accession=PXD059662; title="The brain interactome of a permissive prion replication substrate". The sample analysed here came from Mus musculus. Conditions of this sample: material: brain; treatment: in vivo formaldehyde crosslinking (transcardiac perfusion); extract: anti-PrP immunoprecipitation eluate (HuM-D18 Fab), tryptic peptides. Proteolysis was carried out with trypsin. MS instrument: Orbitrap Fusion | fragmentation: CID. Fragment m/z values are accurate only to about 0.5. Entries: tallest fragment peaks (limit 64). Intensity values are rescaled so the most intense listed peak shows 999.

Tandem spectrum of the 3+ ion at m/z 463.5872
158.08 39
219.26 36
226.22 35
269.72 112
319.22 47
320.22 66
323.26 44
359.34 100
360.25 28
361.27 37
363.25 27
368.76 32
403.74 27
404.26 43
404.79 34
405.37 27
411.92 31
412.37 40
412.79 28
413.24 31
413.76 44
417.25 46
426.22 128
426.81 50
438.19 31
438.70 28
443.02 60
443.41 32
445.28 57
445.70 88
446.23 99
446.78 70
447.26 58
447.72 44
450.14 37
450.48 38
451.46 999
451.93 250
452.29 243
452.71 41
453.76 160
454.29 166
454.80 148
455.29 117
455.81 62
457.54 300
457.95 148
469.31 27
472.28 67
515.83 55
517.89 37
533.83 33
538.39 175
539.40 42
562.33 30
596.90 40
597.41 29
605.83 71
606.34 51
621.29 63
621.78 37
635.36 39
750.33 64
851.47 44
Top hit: [iTRAQ8plex]-M[Oxidation]GQDVSK[iTRAQ8plex] - likely
Precursor neutral mass: 1387.740 Da
Interpreted peaks:
451.46 y1
538.39 y2
269.72 y2^2
851.47 b5
426.22 b5^2
457.54 prec-18^3
539.40 y2 iso1